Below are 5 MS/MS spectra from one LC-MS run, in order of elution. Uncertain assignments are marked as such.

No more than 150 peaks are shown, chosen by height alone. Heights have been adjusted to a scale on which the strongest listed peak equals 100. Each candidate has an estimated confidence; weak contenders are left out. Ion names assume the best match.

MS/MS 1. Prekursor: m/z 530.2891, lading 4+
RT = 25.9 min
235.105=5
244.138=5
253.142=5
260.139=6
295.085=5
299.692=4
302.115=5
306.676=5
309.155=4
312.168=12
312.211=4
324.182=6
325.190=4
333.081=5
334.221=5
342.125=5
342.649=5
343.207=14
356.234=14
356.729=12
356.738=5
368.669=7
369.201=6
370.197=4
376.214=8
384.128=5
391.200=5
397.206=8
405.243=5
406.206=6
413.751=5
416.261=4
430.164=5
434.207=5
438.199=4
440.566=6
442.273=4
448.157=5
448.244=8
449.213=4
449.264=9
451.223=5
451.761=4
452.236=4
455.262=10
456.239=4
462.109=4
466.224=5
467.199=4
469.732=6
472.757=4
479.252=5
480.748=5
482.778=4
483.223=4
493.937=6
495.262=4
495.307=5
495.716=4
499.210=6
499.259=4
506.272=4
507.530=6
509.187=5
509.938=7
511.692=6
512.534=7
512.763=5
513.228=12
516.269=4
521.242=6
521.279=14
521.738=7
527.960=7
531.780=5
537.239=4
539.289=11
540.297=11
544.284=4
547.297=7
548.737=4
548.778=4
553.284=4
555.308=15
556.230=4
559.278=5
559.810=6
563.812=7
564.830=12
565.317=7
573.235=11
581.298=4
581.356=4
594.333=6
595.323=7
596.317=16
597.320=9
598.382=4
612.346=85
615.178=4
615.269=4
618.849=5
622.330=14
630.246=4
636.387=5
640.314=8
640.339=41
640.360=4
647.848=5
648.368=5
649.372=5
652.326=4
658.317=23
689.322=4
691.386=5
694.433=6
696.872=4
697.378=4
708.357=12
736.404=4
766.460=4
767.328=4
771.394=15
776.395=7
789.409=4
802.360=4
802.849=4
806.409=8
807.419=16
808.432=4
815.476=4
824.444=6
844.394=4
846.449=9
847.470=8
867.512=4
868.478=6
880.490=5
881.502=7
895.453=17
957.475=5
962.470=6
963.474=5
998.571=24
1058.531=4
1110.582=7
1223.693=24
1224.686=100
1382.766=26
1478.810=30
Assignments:
| m/z | ion |
|---|---|
| 612.35 | y11²⁺ |
| 640.34 | b6 |
| 1478.81 | y14 |
| 998.57 | y9 |
| 1223.69 | y11 |
| 895.45 | b9 |
| 555.31 | y10-NH3²⁺ |
| 356.23 | y6²⁺ |
| 343.21 | y3 |
| 622.33 | b6-H2O |
| 521.28 | b5-H2O |
| 513.23 | internal-PQTAD |
| 539.29 | b5 |
| 449.26 | y8²⁺ |
| 448.24 | b9²⁺ |
| 376.21 | y10³⁺ |
| 397.21 | internal-PPTT |
| 806.41 | b8-H2O |
| 563.81 | y10²⁺ |
| 694.43 | y6-NH3 |
| 369.20 | b7²⁺ |
| 413.75 | y7²⁺ |
| 356.74 | y6²⁺ iso1 |
| 244.14 | b2 |
| 405.24 | y7-NH3²⁺ |
| 880.49 | y8-NH3 |
| 691.39 | y13²⁺ |
| 581.36 | y5-NH3 |
| 299.69 | y5²⁺ |
| 598.38 | y5 |
Best candidate: SRPPTTPSAPQTADLVRPAR
Certainty: confident

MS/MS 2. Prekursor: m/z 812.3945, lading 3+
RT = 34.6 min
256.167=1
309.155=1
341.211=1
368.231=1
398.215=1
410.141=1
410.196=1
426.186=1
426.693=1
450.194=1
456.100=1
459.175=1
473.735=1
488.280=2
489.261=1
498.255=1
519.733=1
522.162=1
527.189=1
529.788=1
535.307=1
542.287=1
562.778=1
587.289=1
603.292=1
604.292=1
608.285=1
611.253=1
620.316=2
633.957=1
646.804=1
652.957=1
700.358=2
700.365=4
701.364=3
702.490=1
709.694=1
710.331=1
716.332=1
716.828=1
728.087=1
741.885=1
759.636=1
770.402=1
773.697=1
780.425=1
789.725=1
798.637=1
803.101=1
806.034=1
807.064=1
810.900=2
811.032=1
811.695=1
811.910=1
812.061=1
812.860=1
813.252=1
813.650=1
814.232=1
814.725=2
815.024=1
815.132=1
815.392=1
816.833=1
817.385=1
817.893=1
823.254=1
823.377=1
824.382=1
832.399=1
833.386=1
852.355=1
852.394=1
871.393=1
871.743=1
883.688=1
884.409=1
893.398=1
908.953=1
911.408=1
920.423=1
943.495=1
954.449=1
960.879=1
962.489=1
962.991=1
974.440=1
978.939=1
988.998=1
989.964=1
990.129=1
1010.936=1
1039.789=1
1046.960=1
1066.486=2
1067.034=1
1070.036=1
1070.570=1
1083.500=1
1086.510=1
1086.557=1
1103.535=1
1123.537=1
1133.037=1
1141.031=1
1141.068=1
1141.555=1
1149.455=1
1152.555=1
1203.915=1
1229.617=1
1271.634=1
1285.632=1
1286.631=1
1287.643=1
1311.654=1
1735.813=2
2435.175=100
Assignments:
| m/z | ion |
|---|---|
| 2435.18 | p |
| 700.37 | y6 |
| 701.36 | y6 iso1 |
| 488.28 | y4 |
| 1735.81 | b16 |
| 620.32 | b6 |
| 815.39 | y7 |
| 943.50 | y8 |
| 603.29 | b6-NH3 |
| 974.44 | b18²⁺ |
| 833.39 | b8-H2O |
| 604.29 | b6-NH3 iso1 |
| 1285.63 | y12 |
| 1286.63 | y12 iso1 |
Best candidate: RPPPGDAC(cam)WIGGDLKDPDLAER
Certainty: tentative

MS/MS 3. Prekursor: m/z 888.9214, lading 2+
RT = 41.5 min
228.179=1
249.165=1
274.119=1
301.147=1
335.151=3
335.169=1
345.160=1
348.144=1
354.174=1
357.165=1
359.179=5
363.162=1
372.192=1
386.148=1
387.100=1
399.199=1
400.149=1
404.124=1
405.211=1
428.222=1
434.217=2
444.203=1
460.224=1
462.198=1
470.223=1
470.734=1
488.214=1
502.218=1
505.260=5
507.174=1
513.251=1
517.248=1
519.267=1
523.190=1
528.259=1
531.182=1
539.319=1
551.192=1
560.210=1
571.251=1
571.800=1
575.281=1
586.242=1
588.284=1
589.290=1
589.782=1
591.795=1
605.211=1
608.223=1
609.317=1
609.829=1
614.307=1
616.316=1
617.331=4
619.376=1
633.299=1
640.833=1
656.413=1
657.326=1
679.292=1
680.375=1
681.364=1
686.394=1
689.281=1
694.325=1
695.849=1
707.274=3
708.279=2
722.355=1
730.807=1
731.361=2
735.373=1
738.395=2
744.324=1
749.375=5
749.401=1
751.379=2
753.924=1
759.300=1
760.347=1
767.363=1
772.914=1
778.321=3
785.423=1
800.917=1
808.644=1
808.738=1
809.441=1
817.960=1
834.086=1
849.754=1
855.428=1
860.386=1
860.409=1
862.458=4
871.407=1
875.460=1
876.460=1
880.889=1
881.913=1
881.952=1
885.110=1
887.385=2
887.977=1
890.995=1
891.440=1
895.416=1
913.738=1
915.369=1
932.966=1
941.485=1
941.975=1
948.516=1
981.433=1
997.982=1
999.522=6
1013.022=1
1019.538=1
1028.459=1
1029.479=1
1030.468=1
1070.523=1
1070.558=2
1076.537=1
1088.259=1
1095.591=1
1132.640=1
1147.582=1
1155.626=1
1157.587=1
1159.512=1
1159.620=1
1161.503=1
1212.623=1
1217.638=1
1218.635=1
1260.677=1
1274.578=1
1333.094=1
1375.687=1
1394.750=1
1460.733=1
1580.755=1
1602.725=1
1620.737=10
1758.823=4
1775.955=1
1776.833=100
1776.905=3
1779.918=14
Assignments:
| m/z | ion |
|---|---|
| 1776.83 | p |
| 1620.74 | y13 |
| 999.52 | y8 |
| 505.26 | y4 |
| 749.38 | y6 |
| 862.46 | y7 |
| 778.32 | b7 |
| 707.27 | b6 |
| 335.15 | y2 |
| 434.22 | y3 |
| 708.28 | b6 iso1 |
| 1070.56 | y9 |
| 887.39 | a8 |
| 1602.73 | b14 |
| 560.21 | b5 |
| 915.37 | b8 |
| 404.12 | internal-C(cam)QD |
| 1217.64 | y10 |
| 1028.46 | b9 |
| 462.20 | internal-QDFA |
| 689.28 | b6-H2O |
| 609.32 | y10²⁺ |
| 1218.64 | y10 iso1 |
| 860.41 | y14²⁺ |
| 551.19 | internal-C(cam)QDF |
| 571.25 | b10-H2O²⁺ |
| 722.36 | y12-NH3²⁺ |
| 1159.51 | b10 |
| 1460.73 | y12 |
Best candidate: GVC(cam)QDFAHIMLAVC(cam)R
Certainty: confident

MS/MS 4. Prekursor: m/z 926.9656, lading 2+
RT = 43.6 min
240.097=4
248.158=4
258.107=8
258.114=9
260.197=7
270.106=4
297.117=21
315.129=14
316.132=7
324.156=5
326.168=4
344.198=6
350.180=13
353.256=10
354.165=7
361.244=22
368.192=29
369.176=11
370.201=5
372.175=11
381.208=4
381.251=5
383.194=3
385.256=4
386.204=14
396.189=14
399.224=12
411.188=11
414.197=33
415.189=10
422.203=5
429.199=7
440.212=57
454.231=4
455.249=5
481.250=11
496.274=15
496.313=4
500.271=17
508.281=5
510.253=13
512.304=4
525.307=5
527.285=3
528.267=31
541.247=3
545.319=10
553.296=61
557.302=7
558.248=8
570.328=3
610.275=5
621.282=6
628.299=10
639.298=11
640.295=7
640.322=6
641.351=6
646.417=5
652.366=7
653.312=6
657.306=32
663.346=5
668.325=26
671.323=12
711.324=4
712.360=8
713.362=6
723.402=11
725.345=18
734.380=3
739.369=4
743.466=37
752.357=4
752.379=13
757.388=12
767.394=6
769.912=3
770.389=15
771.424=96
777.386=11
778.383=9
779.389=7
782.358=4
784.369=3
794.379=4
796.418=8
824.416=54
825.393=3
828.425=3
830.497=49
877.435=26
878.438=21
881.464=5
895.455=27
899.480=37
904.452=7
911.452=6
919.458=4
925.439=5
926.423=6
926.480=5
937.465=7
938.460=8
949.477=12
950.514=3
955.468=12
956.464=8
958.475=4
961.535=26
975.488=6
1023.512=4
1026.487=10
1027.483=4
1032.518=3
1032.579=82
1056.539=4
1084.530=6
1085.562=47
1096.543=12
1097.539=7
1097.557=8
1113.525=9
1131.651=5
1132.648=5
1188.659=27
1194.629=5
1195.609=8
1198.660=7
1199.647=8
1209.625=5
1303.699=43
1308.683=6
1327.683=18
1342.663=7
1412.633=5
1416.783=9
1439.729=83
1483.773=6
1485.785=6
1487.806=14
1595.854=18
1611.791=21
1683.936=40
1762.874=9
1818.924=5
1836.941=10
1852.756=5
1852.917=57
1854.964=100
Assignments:
| m/z | ion |
|---|---|
| 1439.73 | y13 |
| 1852.92 | p |
| 414.20 | b4 |
| 297.12 | b3-H2O |
| 396.19 | b4-H2O |
| 315.13 | b3 |
| 386.20 | a4 |
| 757.39 | b7 |
| 949.48 | y9 |
| 1096.54 | y10 |
| 777.39 | y7 |
| 778.38 | y7 iso1 |
| 1195.61 | y11 |
| 258.11 | b2 |
| 779.39 | y7 iso2 |
| 1342.66 | y12 |
| 904.45 | b8 |
| 557.30 | y5 |
| 1097.54 | y10 iso1 |
| 975.49 | b9 |
| 240.10 | b2-H2O |
| 385.26 | y3 |
| 739.37 | b7-H2O |
Best candidate: EQGVPFVFATGYGDLPR
Certainty: fairly confident

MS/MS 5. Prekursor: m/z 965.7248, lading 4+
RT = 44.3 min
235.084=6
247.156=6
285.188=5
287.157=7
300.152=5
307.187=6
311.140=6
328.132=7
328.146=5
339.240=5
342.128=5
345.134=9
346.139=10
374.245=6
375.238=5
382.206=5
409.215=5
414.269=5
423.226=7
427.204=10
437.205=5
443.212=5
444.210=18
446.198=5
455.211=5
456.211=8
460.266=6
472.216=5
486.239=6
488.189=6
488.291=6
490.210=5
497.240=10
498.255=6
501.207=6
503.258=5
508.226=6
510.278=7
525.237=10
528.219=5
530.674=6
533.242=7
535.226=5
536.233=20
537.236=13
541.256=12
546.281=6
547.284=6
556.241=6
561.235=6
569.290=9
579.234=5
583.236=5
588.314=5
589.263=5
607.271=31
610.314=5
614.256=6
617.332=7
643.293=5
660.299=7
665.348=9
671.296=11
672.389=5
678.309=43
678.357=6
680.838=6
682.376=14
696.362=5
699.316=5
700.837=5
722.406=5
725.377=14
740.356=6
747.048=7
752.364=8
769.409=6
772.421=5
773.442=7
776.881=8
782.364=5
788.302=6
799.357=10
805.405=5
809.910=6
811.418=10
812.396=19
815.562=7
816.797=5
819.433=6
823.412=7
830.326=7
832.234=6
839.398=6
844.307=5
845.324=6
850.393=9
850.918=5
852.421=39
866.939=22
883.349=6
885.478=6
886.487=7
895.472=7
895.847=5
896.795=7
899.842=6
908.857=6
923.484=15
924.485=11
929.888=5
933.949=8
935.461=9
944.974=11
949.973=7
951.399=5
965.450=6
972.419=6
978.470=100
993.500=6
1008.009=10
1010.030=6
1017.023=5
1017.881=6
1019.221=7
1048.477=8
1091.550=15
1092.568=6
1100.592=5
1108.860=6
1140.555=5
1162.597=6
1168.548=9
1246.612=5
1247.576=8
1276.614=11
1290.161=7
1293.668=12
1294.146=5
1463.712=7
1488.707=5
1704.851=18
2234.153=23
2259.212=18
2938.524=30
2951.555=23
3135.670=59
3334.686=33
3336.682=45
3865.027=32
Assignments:
| m/z | ion |
|---|---|
| 978.47 | y9 |
| 678.31 | b7 |
| 607.27 | b6 |
| 444.21 | b5 |
| 1091.55 | y10 |
| 1276.61 | y12 |
| 1008.01 | y20²⁺ |
| 345.13 | b4 |
| 569.29 | internal-PVSGEV |
| 665.35 | y6 |
| 752.36 | y7 |
| 660.30 | b7-H2O |
| 546.28 | y10²⁺ |
| 1162.60 | y11 |
| 614.26 | internal-PESGGW |
| 1488.71 | b15 |
| 589.26 | b6-H2O |
| 1246.61 | b13 |
| 300.15 | internal-IEG |
Best candidate: AASDVYAPVSGEVIEGNGELAGAPETVNALPESGGWFAK
Certainty: fairly confident

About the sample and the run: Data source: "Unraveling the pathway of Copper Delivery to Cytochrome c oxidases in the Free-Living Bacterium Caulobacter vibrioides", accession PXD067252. Species sampled: Caulobacter vibrioides NA1000. Experimental condition: strain: NA1000; material: whole cells. Peptides were generated by digestion with trypsin. Analysis was carried out on timsTOF Pro.